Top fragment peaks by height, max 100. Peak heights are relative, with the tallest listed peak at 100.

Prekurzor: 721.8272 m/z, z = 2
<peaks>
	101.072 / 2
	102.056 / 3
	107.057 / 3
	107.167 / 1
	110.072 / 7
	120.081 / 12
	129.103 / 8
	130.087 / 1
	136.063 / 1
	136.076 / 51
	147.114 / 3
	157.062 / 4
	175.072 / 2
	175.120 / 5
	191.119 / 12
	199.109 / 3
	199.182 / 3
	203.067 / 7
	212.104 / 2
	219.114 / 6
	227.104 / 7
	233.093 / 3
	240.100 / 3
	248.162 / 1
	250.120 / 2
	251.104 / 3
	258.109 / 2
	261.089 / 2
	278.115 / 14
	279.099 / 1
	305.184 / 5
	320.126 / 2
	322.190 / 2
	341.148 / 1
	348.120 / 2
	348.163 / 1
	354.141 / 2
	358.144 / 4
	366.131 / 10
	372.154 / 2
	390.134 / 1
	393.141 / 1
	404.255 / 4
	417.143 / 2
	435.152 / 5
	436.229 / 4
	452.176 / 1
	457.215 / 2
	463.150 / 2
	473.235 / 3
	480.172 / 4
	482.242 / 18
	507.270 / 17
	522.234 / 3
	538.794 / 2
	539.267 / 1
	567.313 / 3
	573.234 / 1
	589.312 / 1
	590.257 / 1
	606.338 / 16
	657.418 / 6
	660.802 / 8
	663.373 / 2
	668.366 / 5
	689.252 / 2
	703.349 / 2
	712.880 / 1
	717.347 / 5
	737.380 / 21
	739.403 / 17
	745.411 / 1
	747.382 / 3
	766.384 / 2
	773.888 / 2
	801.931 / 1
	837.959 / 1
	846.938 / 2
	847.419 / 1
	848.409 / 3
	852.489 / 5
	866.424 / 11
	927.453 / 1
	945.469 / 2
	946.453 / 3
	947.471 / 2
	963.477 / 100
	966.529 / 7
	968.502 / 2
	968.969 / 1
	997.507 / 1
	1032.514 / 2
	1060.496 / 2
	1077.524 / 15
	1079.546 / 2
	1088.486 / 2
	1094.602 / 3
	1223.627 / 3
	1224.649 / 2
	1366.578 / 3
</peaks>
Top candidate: SDYNPEMVANFR
Probability correct: 99%
Modified residues: none
Molecular formula: C62H91N17O21S
Cleavages seen: 10 of 11
What each peak is:
* 175.120 = y1
* 322.190 = y2
* 436.229 = y3
* 507.270 = y4
* 606.338 = y5
* 737.380 = y6
* 866.424 = y7
* 963.477 = y8
* 482.242 = y8²⁺
* 1077.524 = y9
* 539.267 = y9²⁺
* 203.067 = b2
* 366.131 = b3
* 480.172 = b4
* 589.312 = y5-NH3
* 848.409 = y7-H2O
* 945.469 = y8-H2O
* 946.453 = y8-NH3
* 473.235 = y8-H2O²⁺
* 1060.496 = y9-NH3
* 348.120 = b3-H2O
* 463.150 = b4-NH3
* 689.252 = b6-NH3
* 175.072 = a2
* 199.109 = internal PE-CO
* 212.104 = internal NP
* 227.104 = internal PE
* 250.120 = internal YN-CO
* 251.104 = internal DY-CO
* 261.089 = internal EM
* 278.115 = internal YN
* 279.099 = internal DY
* 341.148 = internal NPE
* 358.144 = internal PEM
* 393.141 = internal DYN
* 457.215 = internal PEMV
* 102.056 = imm. E
* 120.081 = imm. F
* 136.076 = imm. Y
Probably mixed in: AFEQNIATYVGTK (2+), giving y1 147.114, b2 219.114, y2 248.162, y3 305.184, y4 404.255, y5 567.313, b5 590.257, y6 668.366, b6 703.349, y7 739.403, y8 852.489, y9 966.529, y11 1223.627

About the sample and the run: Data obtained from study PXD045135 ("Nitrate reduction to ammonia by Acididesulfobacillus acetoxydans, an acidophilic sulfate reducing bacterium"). The sample originates from Acididesulfobacillus acetoxydans. Experimental condition: strain: DSM 29876; material: cells; medium: anoxic basal medium with glycerol and yeast extract; time: mid-exponential phase; treatment: nitrate as electron acceptor (20 mM nitrate). Digestion: trypsin. Fragmentation by HCD; spectra measured on Orbitrap Exploris 480.